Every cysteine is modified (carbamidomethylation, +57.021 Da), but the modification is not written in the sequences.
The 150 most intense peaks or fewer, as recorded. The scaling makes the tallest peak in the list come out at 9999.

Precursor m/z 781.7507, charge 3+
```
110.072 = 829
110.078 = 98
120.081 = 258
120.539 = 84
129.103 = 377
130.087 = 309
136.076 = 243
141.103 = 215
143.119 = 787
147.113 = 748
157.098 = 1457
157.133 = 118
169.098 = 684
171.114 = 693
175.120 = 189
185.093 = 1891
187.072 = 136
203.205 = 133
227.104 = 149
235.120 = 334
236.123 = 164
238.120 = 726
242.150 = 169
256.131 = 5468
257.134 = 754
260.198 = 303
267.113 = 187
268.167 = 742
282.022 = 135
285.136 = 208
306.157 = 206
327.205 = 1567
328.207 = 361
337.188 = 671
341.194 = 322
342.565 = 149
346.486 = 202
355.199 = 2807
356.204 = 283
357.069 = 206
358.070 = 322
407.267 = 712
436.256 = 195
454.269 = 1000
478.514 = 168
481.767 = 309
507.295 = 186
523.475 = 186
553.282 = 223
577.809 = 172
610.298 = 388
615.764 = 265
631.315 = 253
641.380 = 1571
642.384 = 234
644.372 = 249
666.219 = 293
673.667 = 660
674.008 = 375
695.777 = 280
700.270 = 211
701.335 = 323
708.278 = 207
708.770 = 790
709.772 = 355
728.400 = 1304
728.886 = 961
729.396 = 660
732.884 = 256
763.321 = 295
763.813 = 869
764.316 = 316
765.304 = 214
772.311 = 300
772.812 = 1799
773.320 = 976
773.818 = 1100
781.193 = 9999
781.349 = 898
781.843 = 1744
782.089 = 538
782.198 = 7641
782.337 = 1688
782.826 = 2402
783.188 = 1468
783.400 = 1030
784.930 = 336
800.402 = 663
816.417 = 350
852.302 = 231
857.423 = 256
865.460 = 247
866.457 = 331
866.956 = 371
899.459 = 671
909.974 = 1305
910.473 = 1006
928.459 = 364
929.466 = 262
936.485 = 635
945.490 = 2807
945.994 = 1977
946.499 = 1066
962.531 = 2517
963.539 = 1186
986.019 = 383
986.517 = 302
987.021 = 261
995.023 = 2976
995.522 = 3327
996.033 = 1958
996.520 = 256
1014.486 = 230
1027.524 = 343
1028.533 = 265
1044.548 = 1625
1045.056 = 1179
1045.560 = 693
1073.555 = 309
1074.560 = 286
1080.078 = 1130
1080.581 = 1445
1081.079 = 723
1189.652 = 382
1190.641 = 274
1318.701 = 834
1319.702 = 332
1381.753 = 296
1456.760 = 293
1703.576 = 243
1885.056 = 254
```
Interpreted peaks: {"147.113": "y1", "260.198": "y2", "407.267": "y3", "641.380": "y5", "962.531": "y8", "481.767": "y8(2+)", "1189.652": "y10", "1318.701": "y11", "784.930": "y13(2+)", "866.457": "y14(2+)", "909.974": "y15(2+)", "945.490": "y16(2+)", "995.023": "y17(2+)", "1080.078": "y19(2+)", "185.093": "b2", "256.131": "b3", "355.199": "b4", "454.269": "b5", "129.103": "y1-H2O", "130.087": "y1-NH3", "1073.555": "y9-NH3", "936.485": "y16-H2O(2+)", "986.019": "y17-H2O(2+)", "238.120": "b3-H2O", "337.188": "b4-H2O", "436.256": "b5-H2O", "507.295": "b6-H2O", "157.098": "a2", "327.205": "a4", "141.103": "int. PA-CO", "143.119": "int. AV-CO", "169.098": "int. PA", "171.114": "int. AV", "235.120": "int. PH", "267.113": "int. HE", "268.167": "int. PAV", "285.136": "int. HF", "110.072": "Imm-H", "120.081": "Imm-F", "136.076": "Imm-Y", "257.134": "b3 iso1", "328.207": "a4 iso1", "356.204": "b4 iso1", "642.384": "y5 iso1", "866.956": "y14(2+) iso1", "910.473": "y15(2+) iso1", "945.994": "y16(2+) iso1", "946.499": "y16(2+) iso2", "963.539": "y8 iso1", "986.517": "y17-H2O(2+) iso1", "987.021": "y17-H2O(2+) iso2", "995.522": "y17(2+) iso1", "1074.560": "y9-NH3 iso1", "1080.581": "y19(2+) iso1", "1081.079": "y19(2+) iso2", "1319.702": "y11 iso1"}
Sequence: SPAVVASYLHEVQPHSPHFLK
Match probability: 99%
Modified residues: none | Molecular formula: C109H163N29O29 | Share of listed intensity explained: 49% | Protein: KN motif and ankyrin repeat domain-containing protein 4 (KANK4, Q5T7N3) | Location: 794-814 | Order not shown by the fragments: S1-P2, L9-H10, V12-Q13, P14-S16, P17-H18

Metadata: Sample from Homo sapiens. Precursor fragmentation: HCD.